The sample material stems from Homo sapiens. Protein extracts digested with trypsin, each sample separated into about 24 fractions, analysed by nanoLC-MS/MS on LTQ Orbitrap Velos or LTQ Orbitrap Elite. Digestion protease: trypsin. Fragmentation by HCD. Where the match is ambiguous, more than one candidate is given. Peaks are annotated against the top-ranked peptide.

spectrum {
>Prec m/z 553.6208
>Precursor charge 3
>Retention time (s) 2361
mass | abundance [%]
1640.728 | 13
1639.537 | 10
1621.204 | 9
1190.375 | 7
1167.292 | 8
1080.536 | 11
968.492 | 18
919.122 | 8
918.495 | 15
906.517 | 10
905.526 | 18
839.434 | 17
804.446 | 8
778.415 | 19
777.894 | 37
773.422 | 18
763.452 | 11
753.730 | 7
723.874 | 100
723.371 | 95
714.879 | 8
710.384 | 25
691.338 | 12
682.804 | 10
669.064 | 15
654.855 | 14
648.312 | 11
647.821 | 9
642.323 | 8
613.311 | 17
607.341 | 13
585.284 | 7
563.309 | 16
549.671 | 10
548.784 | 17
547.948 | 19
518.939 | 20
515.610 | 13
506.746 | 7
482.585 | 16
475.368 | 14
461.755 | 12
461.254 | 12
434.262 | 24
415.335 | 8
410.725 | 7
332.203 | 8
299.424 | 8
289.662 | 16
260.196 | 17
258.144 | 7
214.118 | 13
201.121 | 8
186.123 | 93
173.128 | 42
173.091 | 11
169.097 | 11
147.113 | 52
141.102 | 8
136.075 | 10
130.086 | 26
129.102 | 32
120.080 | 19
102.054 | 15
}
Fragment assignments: 147.113 (y1); 260.196 (y2); 434.262 (y4); 563.309 (y5); 710.384 (y6); 654.855 (y11 2+); 723.371 (y12 2+); 482.585 (y12 3+); 515.610 (y13 3+); 214.118 (b2); 289.662 (b5 2+); 410.725 (b7 2+); 548.784 (b9 2+); 613.311 (b10 2+); 129.102 (y1-H2O); 130.086 (y1-NH3); 647.821 (b11-H2O 2+); 648.312 (b11-NH3 2+); 691.338 (b12-H2O 2+); 186.123 (a2); 547.948 (p-NH3 3+); 102.054 (immonium E); 120.080 (immonium F); 723.874 (y12 2+ isotope)
Call: NVHRAIEEFESSLK
Probability: 99%
PTMs: none | Calculated mass: 1657.8424 Da | Error: -1.1 ppm | Share of listed intensity explained: 57% | Cleavages seen: 10 of 13 | Protein: Dystonin (DST, Q03001) | Position in protein: 643-656 | Organism: Homo sapiens | Order not fixed by the main ion series: R4-A5, I6-E7